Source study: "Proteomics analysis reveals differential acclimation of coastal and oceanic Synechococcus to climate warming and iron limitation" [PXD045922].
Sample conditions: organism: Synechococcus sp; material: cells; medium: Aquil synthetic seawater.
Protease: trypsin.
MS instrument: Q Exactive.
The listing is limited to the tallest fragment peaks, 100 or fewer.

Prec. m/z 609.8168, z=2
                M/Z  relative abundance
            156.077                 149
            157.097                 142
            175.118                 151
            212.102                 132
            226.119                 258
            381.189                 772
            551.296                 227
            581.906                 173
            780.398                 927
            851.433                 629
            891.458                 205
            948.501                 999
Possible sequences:
  GVNPAGATGYGVR [99%]
Theoretical neutral mass: 1217.6153 Da
Error: +3.1 ppm
Share of listed intensity explained: 73%
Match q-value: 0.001
Residues whose order the peaks leave open: G1-V2, G6-T8, G9-V12
Assignments: 175.118 [y1], 551.296 [y5], 780.398 [y8], 851.433 [y9], 948.501 [y10], 157.097 [b2], 212.102 [NP internal], 226.119 [PAG internal]